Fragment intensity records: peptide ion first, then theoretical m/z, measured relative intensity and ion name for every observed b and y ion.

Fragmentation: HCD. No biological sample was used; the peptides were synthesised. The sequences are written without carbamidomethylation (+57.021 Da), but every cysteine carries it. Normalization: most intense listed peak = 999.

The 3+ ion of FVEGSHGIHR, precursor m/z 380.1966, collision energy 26
1) 446.723|999 y8^2+
2) 496.257|589 y9^2+
3) 382.202|310 y7^2+
4) 482.283|270 y4
5) 310.175|160 y5^2+
6) 175.119|140 y1
7) 247.144|130 b2
8) 312.178|100 y2
9) 763.396|90 y7
10) 353.691|70 y6^2+
11) 619.342|70 y5
12) 425.262|40 y3
13) 706.374|10 y6

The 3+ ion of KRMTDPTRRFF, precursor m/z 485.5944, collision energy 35
1) 412.232|999 y6^2+
2) 632.318|360 b5
3) 166.086|10 y1
4) 285.203|10 b2
5) 585.790|10 y9^2+

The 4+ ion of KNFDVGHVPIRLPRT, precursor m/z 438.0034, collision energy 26
1) 426.774|999 y7^2+
2) 415.591|749 y11^3+
3) 476.309|430 y8^2+
4) 540.970|340 y14^3+
5) 363.561|320 y9^3+
6) 573.349|290 y10^2+
7) 505.241|270 b4
8) 399.698|260 b7^2+
9) 502.956|200 y13^3+
10) 382.568|190 y10^3+
11) 544.838|190 y9^2+
12) 680.396|160 y12^2+
13) 622.883|80 y11^2+
14) 449.233|70 b8^2+
15) 453.933|50 y12^3+
16) 661.330|50 b6
17) 798.389|30 b7
18) 373.219|20 y3
19) 486.303|20 y4
20) 604.309|20 b5
21) 120.066|10 y1
22) 753.931|10 y13^2+

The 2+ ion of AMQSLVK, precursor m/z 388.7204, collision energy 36
1) 147.113|999 y1
2) 246.181|659 y2
3) 446.297|330 y4
4) 574.356|230 y5
5) 203.085|200 b2
6) 359.265|180 y3
7) 705.396|120 y6

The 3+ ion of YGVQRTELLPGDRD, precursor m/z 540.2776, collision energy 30
1) 559.247|999 y5
2) 280.127|460 y5^2+
3) 728.381|290 y13^2+
4) 947.495|270 b8
5) 834.410|140 b7
6) 474.251|110 b8^2+
7) 417.709|100 b7^2+
8) 462.194|100 y4
9) 650.336|100 y11^2+
10) 699.870|100 y12^2+
11) 1060.579|100 b9
12) 672.331|70 y6
13) 221.092|50 b2
14) 785.415|50 y7
15) 290.146|40 y2
16) 336.669|20 y6^2+
17) 586.307|20 y10^2+
18) 604.320|20 b5
19) 320.160|10 b3

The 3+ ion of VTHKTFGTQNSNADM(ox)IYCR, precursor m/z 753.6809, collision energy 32
1) 498.213|999 y3
2) 611.297|599 y4
3) 873.359|539 y6
4) 944.396|440 y7
5) 335.150|420 y2
6) 758.332|380 y5
7) 175.119|330 y1
8) 1058.439|310 y8
9) 1259.514|270 y10
10) 338.182|220 b3
11) 1145.471|210 y9
12) 201.123|200 b2
13) 881.415|200 b16^2+
14) 771.415|170 b7
15) 567.325|160 b5
16) 466.277|150 b4
17) 557.786|110 b10^2+
18) 1114.564|110 b10
19) 693.842|100 b13^2+

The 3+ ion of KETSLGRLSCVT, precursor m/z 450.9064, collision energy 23
1) 566.793|999 b10^2+
2) 616.330|849 b6
3) 120.066|400 y1
4) 486.777|110 b9^2+
5) 219.134|30 y2
6) 443.261|20 b8^2+

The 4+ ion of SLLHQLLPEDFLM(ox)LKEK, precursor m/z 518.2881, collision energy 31
1) 633.326|999 y10^2+
2) 692.409|789 b6
3) 422.553|380 y10^3+
4) 579.325|360 b5
5) 201.123|200 b2
6) 1039.549|160 y8
7) 584.800|110 y9^2+
8) 805.493|110 b7
9) 276.155|90 y2
10) 404.250|90 y3
11) 520.278|90 y8^2+
12) 777.454|90 y6
13) 147.113|80 y1
14) 346.708|80 b6^2+
15) 517.334|80 y4
16) 924.522|80 y7
17) 451.266|70 b4
18) 1168.592|70 y9
19) 462.765|50 y7^2+
20) 624.010|50 y15^3+
21) 586.315|40 y14^3+
22) 290.166|20 b5^2+
23) 689.868|20 y11^2+
24) 1265.645|20 y10

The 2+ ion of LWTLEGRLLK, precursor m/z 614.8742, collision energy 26
1) 929.578|999 y8
2) 300.171|460 b2
3) 558.332|330 y9^2+
4) 715.446|270 y6
5) 828.530|270 y7
6) 465.293|240 y8^2+
7) 1082.636|220 b9
8) 147.113|190 y1
9) 586.404|130 y5
10) 401.218|120 b3
11) 969.552|90 b8
12) 260.197|70 y2
13) 485.279|30 b8^2+
14) 541.821|30 b9^2+

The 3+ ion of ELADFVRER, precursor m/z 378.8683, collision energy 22
1) 446.735|999 y7^2+
2) 411.217|310 y6^2+
3) 353.703|160 y5^2+
4) 280.169|30 y4^2+
5) 503.277|30 y8^2+
6) 230.635|10 y3^2+

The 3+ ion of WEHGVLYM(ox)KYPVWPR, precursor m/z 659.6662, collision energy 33
1) 654.372|999 y5
2) 817.436|250 y6
3) 458.251|100 y3
4) 327.690|90 y5^2+
5) 272.172|80 y2
6) 722.362|80 b6
7) 945.531|80 y7
8) 557.319|70 y4
9) 609.278|70 b5
10) 885.425|70 b7
11) 175.119|60 y1
12) 453.188|60 b3
13) 1032.461|50 b8
14) 831.435|40 y13^2+
15) 409.221|30 y6^2+
16) 510.210|30 b4
17) 316.129|20 b2
18) 662.313|20 b10^2+
19) 762.905|20 y12^2+
20) 546.787|10 y8^2+
21) 1160.556|10 b9

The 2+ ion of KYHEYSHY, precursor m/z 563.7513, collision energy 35
1) 418.172|999 y6^2+
2) 182.081|695 y1
3) 319.140|695 y2
4) 835.337|464 y6
5) 406.172|357 y3
6) 473.214|321 b7^2+
7) 569.235|303 y4
8) 698.278|303 y5
9) 292.166|214 b2
10) 499.704|196 y7^2+
11) 998.400|178 y7
12) 429.224|125 b3
13) 808.362|107 b6
14) 558.267|71 b4
15) 721.330|54 b5
16) 945.421|36 b7

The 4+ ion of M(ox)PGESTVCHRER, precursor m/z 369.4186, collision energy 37
1) 379.180|999 y5^2+
2) 428.714|589 y6^2+
3) 175.119|450 y1
4) 299.164|300 y4^2+
5) 245.095|220 b2
6) 304.162|170 y2
7) 479.238|160 y7^2+
8) 522.754|110 y8^2+
9) 302.117|90 b3
10) 286.145|80 y6^3+
11) 431.159|80 b4
12) 615.786|50 y10^2+
13) 230.635|40 y3^2+
14) 757.352|40 y5
15) 597.322|30 y4
16) 460.263|20 y3
17) 518.192|10 b5

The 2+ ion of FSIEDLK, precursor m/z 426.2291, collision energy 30
1) 704.383|999 y6
2) 617.350|639 y5
3) 260.197|559 y2
4) 504.266|300 y4
5) 235.108|240 b2
6) 147.113|180 y1
7) 375.224|180 y3
8) 309.179|20 y5^2+
9) 592.261|10 b5